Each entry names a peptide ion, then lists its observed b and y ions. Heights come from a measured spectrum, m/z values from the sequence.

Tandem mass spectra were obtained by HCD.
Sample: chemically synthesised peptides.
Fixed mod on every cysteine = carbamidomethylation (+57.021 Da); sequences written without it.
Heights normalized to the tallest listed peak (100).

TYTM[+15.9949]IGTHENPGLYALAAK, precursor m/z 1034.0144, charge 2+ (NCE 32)
147.11[42] y1
218.15[81] y2
265.12[35] b2
289.19[96] y3
366.17[34] b3
402.27[54] y4
473.31[54] y5
513.20[39] b4
582.75[10] b10++
626.29[13] b5
636.37[45] y6
642.34[18] y12++
659.79[56] b12++
692.86[7] y13++
716.33[52] b13++
721.38[19] y14++
749.46[7] y7
777.92[13] y15++
797.86[30] b14++
806.48[11] y8
833.38[20] b15++
851.44[9] y16++
901.96[28] y17++
903.53[100] y9
921.41[15] b8
983.49[6] y18++
1017.57[41] y10
1050.46[24] b9
1146.62[36] y11
1164.50[58] b10
1261.55[5] b11
1283.67[42] y12
1318.57[12] b12
1384.72[13] y13
1431.66[23] b13
1441.74[68] y14
1554.83[10] y15
1594.72[9] b14
1665.76[14] b15
1778.84[9] b16
1849.88[9] b17

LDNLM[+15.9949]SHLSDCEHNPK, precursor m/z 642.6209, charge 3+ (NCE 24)
229.12[33] b2
244.17[9] y2
343.16[18] b3
358.21[4] y3
392.67[8] y6++
414.19[2] b7++
450.19[2] y7++
456.25[4] b4
470.73[3] b8++
493.70[4] y8++
495.27[5] y4
514.25[2] b9++
550.25[5] y9++
571.76[3] b10++
618.77[8] y10++
662.29[24] y11++
735.81[55] y12++
784.34[5] y6
784.83[3] b13++
792.35[30] y13++
827.37[2] b7
841.85[8] b14++
849.37[100] y14++
899.37[5] y7
906.89[96] y15++
986.40[8] y8
1099.48[2] y9
1142.51[6] b10

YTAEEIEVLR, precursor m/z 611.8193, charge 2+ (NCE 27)
175.12[6] y1
265.12[34] b2
288.20[6] y2
336.16[3] b3
387.27[8] y3
465.20[6] b4
479.76[2] y8++
516.31[20] y4
530.29[3] y9++
594.24[4] b5
629.40[28] y5
707.32[2] b6
758.44[36] y6
836.37[1] b7
887.48[37] y7
958.52[100] y8
1059.57[22] y9